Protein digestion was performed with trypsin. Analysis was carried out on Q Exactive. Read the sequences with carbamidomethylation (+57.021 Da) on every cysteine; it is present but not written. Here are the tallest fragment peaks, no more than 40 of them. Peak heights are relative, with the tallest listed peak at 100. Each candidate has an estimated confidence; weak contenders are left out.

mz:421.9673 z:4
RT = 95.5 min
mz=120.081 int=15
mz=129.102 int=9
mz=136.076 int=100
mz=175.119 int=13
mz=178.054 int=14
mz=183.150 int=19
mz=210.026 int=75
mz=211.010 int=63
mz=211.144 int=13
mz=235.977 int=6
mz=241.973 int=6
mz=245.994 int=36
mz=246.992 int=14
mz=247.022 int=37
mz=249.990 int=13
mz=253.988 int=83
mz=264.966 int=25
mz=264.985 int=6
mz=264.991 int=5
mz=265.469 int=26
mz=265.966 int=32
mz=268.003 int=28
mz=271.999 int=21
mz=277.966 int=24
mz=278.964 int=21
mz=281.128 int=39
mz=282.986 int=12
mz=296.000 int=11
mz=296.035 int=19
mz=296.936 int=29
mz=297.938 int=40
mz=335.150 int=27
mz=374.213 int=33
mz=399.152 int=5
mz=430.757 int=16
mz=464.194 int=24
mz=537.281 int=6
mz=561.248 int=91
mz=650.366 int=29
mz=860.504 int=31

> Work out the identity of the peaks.
| m/z | ion |
|---|---|
| 175.119 | y1 |
| 335.150 | y2 |
| 464.194 | y3 |
| 561.248 | y4 |
| 281.128 | y4++ |
| 537.281 | b5 |
| 650.366 | b6 |
| 374.213 | b7++ |
| 860.504 | b8 |
| 430.757 | b8++ |
| 136.076 | imm. Y |

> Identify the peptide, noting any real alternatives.
KGDHVIPLYTPECR, probability 99%

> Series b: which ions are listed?
b5, b6, b7 and b8.

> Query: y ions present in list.
y1, y2, y3 and y4.

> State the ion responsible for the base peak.
Ion: imm. Y. m/z: 136.076. Corresponds to the immonium ion of tyrosine.

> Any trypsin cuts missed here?
No cut occurred after K1, so the count is 1.